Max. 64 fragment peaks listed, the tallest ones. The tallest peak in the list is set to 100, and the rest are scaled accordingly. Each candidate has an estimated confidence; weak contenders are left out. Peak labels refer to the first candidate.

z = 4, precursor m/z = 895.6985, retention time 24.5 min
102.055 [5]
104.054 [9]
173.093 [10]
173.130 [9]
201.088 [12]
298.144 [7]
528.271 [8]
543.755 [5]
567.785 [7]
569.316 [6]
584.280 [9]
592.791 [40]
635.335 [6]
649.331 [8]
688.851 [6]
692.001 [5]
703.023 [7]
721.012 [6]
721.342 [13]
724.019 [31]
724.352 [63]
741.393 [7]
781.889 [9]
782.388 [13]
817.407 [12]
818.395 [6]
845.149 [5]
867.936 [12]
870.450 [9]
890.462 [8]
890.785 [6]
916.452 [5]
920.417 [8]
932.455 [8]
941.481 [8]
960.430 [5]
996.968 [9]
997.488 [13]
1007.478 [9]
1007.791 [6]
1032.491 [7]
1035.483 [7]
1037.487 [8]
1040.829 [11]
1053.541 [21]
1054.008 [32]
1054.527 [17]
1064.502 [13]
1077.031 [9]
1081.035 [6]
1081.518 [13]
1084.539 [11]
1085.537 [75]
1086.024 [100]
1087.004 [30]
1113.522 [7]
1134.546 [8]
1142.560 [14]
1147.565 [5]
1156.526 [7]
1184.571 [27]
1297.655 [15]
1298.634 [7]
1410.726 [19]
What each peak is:
102.055	E immonium
104.054	M immonium
173.130	a(2)+
298.144	b(3)-NH3+
528.271	b(10)++
584.280	b(11)-NH3++
592.791	b(11)++
649.331	b(12)++
724.019	y(20)+++
724.352	y(20)+++ isotope
741.393	b(7)+
870.450	b(8)+
916.452	y(8)+
941.481	b(9)+
1084.539	y(10)+
1085.537	y(20)++
1147.565	b(21)-NH3++
1184.571	b(11)+
1297.655	b(12)+
1410.726	b(13)+
Match: TVNNRGVEANEILPPNM[Oxidation]PGYKANPAGYSYDLAK
Estimated confidence: 90%
Mods: oxidation on M17 | Molecular formula: C157H243N43O51S | Explained intensity: 41% | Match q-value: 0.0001 | From protein: Periplasmic oligopeptide-binding protein (DEACI_1014, A0A8S0WWL1) | Organism: Acididesulfobacillus acetoxydans | Order not fixed by the main ion series: T1-V7, P14-N23, P24-A25, G26-K33

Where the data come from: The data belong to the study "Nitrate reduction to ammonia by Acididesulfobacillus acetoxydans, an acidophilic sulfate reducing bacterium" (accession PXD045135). The sample was taken from Acididesulfobacillus acetoxydans. Sample conditions: strain: DSM 29876; material: cells; medium: anoxic basal medium with glycerol and yeast extract; time: mid-exponential phase; treatment: sulfate as electron acceptor (20 mM sulfate). Proteins were cut into peptides with trypsin. Spectra were acquired by HCD fragmentation; the instrument was Orbitrap Exploris 480.